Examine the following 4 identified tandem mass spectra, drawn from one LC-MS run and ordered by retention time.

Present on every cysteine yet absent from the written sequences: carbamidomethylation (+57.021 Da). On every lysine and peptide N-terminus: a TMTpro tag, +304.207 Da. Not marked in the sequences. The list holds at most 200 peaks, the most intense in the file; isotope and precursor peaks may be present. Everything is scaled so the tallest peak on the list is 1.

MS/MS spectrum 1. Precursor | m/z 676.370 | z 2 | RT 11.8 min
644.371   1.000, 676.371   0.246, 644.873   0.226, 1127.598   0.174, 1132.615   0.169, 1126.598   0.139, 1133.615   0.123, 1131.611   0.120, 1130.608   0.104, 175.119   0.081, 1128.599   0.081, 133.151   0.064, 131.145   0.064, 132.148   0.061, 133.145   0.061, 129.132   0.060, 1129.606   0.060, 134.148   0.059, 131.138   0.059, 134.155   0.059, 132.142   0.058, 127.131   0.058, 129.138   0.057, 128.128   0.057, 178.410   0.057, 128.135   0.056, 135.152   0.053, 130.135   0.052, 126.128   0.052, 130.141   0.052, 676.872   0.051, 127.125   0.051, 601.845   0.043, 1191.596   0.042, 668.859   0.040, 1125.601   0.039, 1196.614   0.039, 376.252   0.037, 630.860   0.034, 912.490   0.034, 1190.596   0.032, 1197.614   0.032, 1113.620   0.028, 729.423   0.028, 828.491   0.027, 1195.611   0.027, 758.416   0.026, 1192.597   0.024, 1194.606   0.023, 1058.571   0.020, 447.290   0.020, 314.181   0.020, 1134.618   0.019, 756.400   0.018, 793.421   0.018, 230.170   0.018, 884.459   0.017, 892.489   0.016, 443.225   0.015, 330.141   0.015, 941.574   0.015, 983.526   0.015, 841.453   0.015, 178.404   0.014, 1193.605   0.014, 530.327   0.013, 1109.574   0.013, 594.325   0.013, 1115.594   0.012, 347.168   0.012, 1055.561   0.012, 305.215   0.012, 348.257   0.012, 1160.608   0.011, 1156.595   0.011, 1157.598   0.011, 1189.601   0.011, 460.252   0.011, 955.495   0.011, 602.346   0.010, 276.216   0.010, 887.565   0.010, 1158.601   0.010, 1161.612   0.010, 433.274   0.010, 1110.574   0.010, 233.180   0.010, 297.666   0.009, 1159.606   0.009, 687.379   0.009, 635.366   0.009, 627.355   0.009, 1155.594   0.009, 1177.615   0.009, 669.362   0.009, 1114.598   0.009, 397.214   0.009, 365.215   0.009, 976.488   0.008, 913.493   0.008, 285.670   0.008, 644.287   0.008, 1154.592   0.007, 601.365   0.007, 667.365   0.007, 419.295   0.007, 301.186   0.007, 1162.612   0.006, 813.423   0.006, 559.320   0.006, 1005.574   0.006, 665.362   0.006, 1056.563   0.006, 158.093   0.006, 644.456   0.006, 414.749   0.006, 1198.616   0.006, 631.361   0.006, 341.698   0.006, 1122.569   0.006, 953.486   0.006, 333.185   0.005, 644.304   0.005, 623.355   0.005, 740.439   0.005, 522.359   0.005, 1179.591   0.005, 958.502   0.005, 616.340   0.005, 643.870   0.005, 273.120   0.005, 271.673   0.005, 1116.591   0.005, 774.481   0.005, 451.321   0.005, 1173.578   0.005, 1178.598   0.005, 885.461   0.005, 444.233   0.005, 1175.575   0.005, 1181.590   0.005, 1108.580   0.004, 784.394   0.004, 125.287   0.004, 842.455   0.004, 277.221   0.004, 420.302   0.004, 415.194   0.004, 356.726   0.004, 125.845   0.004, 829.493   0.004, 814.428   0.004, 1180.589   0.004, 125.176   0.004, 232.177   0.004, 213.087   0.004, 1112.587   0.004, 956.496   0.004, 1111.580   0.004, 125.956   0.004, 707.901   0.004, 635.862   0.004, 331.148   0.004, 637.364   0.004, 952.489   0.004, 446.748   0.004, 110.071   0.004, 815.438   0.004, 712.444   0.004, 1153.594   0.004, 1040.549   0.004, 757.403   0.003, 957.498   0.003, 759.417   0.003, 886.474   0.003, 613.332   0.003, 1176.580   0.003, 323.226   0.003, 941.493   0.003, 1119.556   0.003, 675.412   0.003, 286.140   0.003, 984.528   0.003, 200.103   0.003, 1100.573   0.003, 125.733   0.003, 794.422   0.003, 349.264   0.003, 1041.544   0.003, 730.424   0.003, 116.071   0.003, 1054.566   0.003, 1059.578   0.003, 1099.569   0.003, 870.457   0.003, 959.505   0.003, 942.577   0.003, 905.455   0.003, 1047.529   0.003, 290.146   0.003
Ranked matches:
- AAM(ox)AQVIGDR, 90%
Identified fragments:
mz,ion
126.128,tag reporter
127.125,tag reporter
127.131,tag reporter
128.128,tag reporter
128.135,tag reporter
129.132,tag reporter
129.138,tag reporter
130.135,tag reporter
130.141,tag reporter
131.138,tag reporter
131.145,tag reporter
132.142,tag reporter
132.148,tag reporter
133.145,tag reporter
133.151,tag reporter
134.148,tag reporter
134.155,tag reporter
135.152,tag reporter
158.093,y1-NH3
175.119,y1
273.120,y2-NH3
290.146,y2
305.215,tag ion
330.141,y3-NH3
331.148,y3-NH3 iso1
347.168,y3
348.257,a1
349.264,a1 iso1
376.252,b1
419.295,a2
443.225,y4-NH3
444.233,y4-NH3 iso1
447.290,b2
460.252,y4
530.327,b3-CH4SO
559.320,y5
594.325,b3
601.365,b4-CH4SO
637.364,a4
644.371,p-CH4SO^2
644.873,p-CH4SO^2 iso1
665.362,b4
667.365,p-H2O^2
676.371,p^2
676.872,p^2 iso1
687.379,y6
729.423,b5-CH4SO
730.424,b5-CH4SO iso1
758.416,y7
759.417,y7 iso1
793.421,b5
794.422,b5 iso1
828.491,b6-CH4SO
829.493,b6-CH4SO iso1
841.453,y8-CH4SO
842.455,y8-CH4SO iso1
892.489,b6
905.455,y8
912.490,y9-CH4SO
913.493,y9-CH4SO iso1
941.574,b7-CH4SO
942.577,b7-CH4SO iso1
976.488,y9
1005.574,b7
1113.620,b9-CH4SO
1177.615,b9

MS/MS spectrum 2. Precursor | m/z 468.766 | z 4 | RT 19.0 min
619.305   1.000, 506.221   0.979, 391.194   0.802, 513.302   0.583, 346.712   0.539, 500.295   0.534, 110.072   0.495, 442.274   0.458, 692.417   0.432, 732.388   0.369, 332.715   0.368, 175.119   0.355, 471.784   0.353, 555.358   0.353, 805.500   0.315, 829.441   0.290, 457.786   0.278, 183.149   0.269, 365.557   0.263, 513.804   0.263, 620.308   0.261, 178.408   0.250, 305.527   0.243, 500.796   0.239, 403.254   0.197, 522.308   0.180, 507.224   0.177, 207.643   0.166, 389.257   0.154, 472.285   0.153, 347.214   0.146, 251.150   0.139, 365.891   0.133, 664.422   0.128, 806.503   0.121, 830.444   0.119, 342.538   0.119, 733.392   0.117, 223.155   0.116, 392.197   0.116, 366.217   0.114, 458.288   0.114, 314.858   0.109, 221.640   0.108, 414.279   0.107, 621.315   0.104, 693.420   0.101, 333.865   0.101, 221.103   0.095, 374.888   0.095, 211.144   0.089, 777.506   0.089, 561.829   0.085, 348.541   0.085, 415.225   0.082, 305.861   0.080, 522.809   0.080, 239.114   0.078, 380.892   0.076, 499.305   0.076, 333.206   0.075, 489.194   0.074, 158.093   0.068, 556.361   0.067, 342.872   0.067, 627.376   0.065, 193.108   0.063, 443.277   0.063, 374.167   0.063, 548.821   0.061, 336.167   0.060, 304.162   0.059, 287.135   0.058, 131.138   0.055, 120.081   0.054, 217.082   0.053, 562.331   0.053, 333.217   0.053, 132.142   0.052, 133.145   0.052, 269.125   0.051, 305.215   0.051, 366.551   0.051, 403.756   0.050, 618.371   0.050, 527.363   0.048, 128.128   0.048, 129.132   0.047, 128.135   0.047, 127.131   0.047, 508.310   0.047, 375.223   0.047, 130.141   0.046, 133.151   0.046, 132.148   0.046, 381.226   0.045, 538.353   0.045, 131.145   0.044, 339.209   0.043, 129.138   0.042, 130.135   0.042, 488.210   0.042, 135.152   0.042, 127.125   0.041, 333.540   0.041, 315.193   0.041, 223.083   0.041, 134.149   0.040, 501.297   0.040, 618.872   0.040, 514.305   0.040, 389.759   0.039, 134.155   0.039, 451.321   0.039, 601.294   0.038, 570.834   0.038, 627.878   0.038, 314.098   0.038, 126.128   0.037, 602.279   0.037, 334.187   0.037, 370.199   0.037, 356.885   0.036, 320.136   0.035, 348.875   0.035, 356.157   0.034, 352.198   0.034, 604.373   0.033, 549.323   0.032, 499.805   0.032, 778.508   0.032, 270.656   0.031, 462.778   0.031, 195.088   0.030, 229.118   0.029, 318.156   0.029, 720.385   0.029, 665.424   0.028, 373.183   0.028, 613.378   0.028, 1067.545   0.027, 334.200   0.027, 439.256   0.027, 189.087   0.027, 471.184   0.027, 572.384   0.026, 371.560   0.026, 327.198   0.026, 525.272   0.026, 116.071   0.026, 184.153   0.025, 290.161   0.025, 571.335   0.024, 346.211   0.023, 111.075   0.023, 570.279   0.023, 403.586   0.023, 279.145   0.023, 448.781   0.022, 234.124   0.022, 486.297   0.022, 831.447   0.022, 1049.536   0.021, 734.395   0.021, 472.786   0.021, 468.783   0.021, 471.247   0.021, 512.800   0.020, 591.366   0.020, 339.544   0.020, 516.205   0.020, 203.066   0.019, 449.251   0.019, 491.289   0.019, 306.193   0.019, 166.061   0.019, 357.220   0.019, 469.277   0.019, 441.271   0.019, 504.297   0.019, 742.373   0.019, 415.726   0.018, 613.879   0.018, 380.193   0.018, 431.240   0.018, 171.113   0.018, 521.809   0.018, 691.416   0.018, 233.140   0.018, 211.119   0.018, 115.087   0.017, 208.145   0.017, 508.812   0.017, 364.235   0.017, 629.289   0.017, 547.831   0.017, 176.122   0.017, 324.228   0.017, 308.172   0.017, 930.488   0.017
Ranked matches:
- HLHIHTPLLDSER, 99%
Identified fragments:
mz,ion
110.072,Imm-H
111.075,Imm-H iso1
126.128,tag reporter
127.125,tag reporter
127.131,tag reporter
128.128,tag reporter
128.135,tag reporter
129.132,tag reporter
129.138,tag reporter
130.135,tag reporter
130.141,tag reporter
131.138,tag reporter
131.145,tag reporter
132.142,tag reporter
132.148,tag reporter
133.145,tag reporter
133.151,tag reporter
134.149,tag reporter
134.155,tag reporter
135.152,tag reporter
158.093,y1-NH3
175.119,y1
176.122,y1 iso1
183.149,PL-CO internal
184.153,PL-CO internal iso1
189.087,SE-CO internal
203.066,DS internal
211.119,HT-CO internal
211.144,PL internal
217.082,SE internal
221.103,HT-H2O internal
221.640,b1^2
223.155,LH-CO internal
229.118,LD internal
239.114,HT internal
251.150,LH internal
287.135,y2-NH3
304.162,y2
305.215,tag ion
314.858,b5^3
315.193,b5^3 iso1
318.156,HTP-H2O internal
324.228,PLL internal
334.187,IHT-H2O internal
336.167,HTP internal
346.712,b3^2
347.214,b3^2 iso1
348.541,b6^3
348.875,b6^3 iso1
352.198,IHT internal
364.235,LHI internal
373.183,y3-H2O
374.167,y3-NH3
380.892,b7^3
381.226,b7^3 iso1
391.194,y3
392.197,y3 iso1
403.254,b4^2
403.756,b4^2 iso1
414.279,a1
415.225,y7^2
415.726,y7^2 iso1
439.256,PLLD internal
442.274,b1
443.277,b1 iso1
449.251,IHTP internal
462.778,b5-H2O^2
471.784,b5^2
472.285,b5^2 iso1
472.786,b5^2 iso2
488.210,y4-H2O
489.194,y4-NH3
501.297,LHIH internal
506.221,y4
507.224,y4 iso1
513.302,b6-H2O^2
513.804,b6-H2O^2 iso1
514.305,b6-H2O^2 iso2
522.308,b6^2
522.809,b6^2 iso1
525.272,y9-H2O^2
527.363,a2
555.358,b2
556.361,b2 iso1
561.829,b7-H2O^2
562.331,b7-H2O^2 iso1
570.834,b7^2
571.335,b7^2 iso1
601.294,y5-H2O
602.279,y5-NH3
618.371,b8-H2O^2
618.872,b8-H2O^2 iso1
619.305,y5
620.308,y5 iso1
621.315,y5 iso2
627.376,b8^2
627.878,b8^2 iso1
664.422,a3
665.424,a3 iso1
692.417,b3
693.420,b3 iso1
732.388,y6
733.392,y6 iso1
734.395,y6 iso2
777.506,a4
778.508,a4 iso1
805.500,b4
806.503,b4 iso1
829.441,y7
830.444,y7 iso1
831.447,y7 iso2
930.488,y8
1049.536,y9-H2O
1067.545,y9

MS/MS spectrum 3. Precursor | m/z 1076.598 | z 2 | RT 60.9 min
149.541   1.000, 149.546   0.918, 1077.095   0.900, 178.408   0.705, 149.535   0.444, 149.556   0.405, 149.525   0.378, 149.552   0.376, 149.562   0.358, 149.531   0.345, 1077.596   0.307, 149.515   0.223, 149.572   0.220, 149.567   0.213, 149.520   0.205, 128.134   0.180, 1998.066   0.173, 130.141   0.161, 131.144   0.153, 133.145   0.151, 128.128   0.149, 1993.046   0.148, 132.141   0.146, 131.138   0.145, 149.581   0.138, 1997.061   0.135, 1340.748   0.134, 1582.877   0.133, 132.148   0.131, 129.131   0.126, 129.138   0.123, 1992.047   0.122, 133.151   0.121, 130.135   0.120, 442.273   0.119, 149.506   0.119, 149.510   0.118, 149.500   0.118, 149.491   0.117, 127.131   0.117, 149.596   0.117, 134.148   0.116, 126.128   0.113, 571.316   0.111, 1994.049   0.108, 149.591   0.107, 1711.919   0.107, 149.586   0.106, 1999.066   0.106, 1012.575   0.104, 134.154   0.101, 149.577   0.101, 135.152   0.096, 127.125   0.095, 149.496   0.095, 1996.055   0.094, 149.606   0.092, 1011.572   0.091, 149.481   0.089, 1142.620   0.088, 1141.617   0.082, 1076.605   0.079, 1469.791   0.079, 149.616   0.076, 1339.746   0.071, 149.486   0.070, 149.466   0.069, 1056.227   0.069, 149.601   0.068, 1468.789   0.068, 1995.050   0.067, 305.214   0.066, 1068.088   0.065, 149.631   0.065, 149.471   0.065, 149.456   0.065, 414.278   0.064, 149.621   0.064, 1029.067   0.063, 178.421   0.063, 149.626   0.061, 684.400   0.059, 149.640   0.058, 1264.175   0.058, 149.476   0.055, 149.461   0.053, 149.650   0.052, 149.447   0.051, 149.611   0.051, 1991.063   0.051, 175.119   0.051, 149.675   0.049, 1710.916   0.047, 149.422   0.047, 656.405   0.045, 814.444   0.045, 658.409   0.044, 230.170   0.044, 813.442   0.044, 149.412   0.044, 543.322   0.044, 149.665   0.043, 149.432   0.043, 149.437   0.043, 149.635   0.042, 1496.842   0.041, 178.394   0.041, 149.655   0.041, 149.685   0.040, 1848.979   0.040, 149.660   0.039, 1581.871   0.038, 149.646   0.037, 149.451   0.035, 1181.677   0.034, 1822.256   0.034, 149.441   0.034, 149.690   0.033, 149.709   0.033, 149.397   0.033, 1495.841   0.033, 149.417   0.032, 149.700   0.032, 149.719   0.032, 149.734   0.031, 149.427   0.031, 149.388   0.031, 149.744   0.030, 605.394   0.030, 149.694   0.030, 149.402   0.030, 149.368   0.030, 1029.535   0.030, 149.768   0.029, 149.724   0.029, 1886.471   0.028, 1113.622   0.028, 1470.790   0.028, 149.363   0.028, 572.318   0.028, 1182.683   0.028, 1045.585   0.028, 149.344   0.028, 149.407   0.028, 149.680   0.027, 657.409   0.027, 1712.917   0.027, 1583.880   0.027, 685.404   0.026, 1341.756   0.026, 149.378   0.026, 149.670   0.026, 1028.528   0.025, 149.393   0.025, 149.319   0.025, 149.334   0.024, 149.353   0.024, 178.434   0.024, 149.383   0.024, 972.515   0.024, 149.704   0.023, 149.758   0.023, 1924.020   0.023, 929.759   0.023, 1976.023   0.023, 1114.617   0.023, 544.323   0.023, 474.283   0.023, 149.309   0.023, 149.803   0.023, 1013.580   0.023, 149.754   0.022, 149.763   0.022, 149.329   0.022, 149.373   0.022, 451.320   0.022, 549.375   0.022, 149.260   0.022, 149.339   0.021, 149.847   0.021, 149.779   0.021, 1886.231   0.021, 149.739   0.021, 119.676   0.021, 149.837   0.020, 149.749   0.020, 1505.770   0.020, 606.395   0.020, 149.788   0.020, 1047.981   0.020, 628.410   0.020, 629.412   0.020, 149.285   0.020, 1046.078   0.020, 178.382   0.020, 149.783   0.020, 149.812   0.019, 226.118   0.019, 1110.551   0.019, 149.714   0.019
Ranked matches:
- HEIEGTGLPQAQLLWR, 90%
Identified fragments:
mz,ion
126.128,tag reporter
127.125,tag reporter
127.131,tag reporter
128.128,tag reporter
128.134,tag reporter
129.131,tag reporter
129.138,tag reporter
130.135,tag reporter
130.141,tag reporter
131.138,tag reporter
131.144,tag reporter
132.141,tag reporter
132.148,tag reporter
133.145,tag reporter
133.151,tag reporter
134.148,tag reporter
134.154,tag reporter
135.152,tag reporter
175.119,y1
305.214,tag ion
414.278,a1
442.273,b1
474.283,y3
543.322,a2
544.323,a2 iso1
571.316,b2
572.318,b2 iso1
656.405,a3
657.409,a3 iso1
684.400,b3
685.404,b3 iso1
813.442,b4
814.444,b4 iso1
1011.572,y8
1012.575,y8 iso1
1013.580,y8 iso2
1028.528,b7
1029.535,b7 iso1
1068.088,p-NH3^2
1113.622,a8
1114.617,a8 iso1
1141.617,b8
1142.620,b8 iso1
1181.677,y10
1182.683,y10 iso1
1339.746,y12
1468.789,y13
1469.791,y13 iso1
1470.790,y13 iso2
1581.871,y14
1710.916,y15

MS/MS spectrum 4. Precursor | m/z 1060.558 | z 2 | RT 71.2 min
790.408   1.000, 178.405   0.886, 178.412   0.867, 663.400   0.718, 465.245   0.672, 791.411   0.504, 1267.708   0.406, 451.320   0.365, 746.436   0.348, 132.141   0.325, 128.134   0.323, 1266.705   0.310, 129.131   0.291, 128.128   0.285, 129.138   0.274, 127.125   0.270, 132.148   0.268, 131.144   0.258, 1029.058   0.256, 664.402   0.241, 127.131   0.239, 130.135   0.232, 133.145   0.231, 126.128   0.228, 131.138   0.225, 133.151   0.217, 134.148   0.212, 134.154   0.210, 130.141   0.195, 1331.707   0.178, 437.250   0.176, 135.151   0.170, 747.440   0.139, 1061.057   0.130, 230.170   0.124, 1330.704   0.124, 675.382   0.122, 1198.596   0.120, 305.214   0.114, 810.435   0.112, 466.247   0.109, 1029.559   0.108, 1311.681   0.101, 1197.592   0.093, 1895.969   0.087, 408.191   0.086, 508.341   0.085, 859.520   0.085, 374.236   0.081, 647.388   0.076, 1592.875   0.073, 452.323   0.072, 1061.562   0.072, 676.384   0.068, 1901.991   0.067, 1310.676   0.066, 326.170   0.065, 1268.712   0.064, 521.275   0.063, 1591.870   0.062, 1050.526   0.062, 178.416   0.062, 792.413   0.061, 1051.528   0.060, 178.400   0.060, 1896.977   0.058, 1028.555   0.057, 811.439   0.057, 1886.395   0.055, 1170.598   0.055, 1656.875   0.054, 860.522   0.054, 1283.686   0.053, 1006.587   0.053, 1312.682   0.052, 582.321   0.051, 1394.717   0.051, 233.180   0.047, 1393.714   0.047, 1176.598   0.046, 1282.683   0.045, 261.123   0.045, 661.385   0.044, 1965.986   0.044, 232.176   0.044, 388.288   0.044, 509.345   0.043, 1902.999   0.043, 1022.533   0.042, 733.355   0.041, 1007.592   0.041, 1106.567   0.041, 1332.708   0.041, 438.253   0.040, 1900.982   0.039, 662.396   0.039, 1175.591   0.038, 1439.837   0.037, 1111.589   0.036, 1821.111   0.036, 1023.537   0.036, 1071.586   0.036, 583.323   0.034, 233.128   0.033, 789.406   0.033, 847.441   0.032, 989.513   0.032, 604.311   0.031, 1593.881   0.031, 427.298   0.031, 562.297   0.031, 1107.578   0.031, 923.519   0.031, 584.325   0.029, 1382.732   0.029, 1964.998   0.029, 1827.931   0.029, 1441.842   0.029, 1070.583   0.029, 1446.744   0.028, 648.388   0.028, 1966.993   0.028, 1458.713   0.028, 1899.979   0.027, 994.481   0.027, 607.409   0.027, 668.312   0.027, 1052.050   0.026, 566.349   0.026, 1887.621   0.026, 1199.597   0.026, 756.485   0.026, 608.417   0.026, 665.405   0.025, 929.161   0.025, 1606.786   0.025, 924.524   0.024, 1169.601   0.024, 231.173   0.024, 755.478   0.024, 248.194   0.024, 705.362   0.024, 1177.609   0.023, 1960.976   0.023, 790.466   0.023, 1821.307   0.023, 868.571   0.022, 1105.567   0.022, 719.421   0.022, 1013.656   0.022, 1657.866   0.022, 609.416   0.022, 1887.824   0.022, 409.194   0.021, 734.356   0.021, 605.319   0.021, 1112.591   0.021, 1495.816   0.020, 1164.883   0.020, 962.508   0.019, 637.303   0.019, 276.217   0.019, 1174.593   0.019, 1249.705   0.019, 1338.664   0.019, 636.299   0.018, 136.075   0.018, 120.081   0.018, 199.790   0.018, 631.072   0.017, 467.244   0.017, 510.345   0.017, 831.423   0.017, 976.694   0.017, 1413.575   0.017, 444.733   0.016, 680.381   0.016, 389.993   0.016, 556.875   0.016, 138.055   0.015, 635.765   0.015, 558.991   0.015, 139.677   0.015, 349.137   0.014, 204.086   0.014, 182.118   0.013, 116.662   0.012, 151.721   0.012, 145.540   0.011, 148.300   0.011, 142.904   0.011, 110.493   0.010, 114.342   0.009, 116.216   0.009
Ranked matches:
- CPLDPYFIM(ox)PDK, 99%
Identified fragments:
mz,ion
120.081,Imm-F
126.128,tag reporter
127.125,tag reporter
127.131,tag reporter
128.128,tag reporter
128.134,tag reporter
129.131,tag reporter
129.138,tag reporter
130.135,tag reporter
130.141,tag reporter
131.138,tag reporter
131.144,tag reporter
132.141,tag reporter
132.148,tag reporter
133.145,tag reporter
133.151,tag reporter
134.148,tag reporter
134.154,tag reporter
135.151,tag reporter
136.075,Imm-Y
305.214,tag ion
326.170,PLD internal
408.191,PYF internal
409.194,PYF internal iso1
437.250,a1
438.253,a1 iso1
451.320,y1
452.323,y1 iso1
465.245,b1
466.247,b1 iso1
521.275,PYFI internal
562.297,b2
566.349,y2
647.388,a3
648.388,a3 iso1
663.400,y3
664.402,y3 iso1
665.405,y3 iso2
668.312,PYFIM(ox) internal
675.382,b3
676.384,b3 iso1
733.355,PLDPYF internal
734.356,PLDPYF internal iso1
746.436,y4-CH4SO
747.440,y4-CH4SO iso1
790.408,b4
791.411,b4 iso1
792.413,b4 iso2
810.435,y4
811.439,y4 iso1
859.520,y5-CH4SO
860.522,y5-CH4SO iso1
923.519,y5
924.524,y5 iso1
1006.587,y6-CH4SO
1007.592,y6-CH4SO iso1
1022.533,a6
1023.537,a6 iso1
1028.555,p-CH4SO^2
1050.526,b6
1051.528,b6 iso1
1052.050,p-NH3^2
1070.583,y6
1071.586,y6 iso1
1169.601,a7
1197.592,b7
1198.596,b7 iso1
1199.597,b7 iso2
1266.705,y8-CH4SO
1267.708,y8-CH4SO iso1
1268.712,y8-CH4SO iso2
1282.683,a8
1283.686,a8 iso1
1310.676,b8
1311.681,b8 iso1
1312.682,b8 iso2
1330.704,y8
1331.707,y8 iso1
1332.708,y8 iso2
1393.714,b9-CH4SO
1394.717,b9-CH4SO iso1
1591.870,y11-CH4SO
1592.875,y11-CH4SO iso1
1593.881,y11-CH4SO iso2

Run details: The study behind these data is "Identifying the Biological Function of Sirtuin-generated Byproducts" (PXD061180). Species sampled: Homo sapiens. Experimental condition: strain: HCT116; material: cell lysate; extract: soluble fraction after 48-58 °C heat gradient; multiplexed treatments: water control, O-acetyl-ADP-ribose, ADP-ribose, nicotinamide, NAD, AMP (1 mM each). Digestion: trypsin. The measurements used Orbitrap Fusion Lumos as the mass spectrometer and HCD for fragmentation.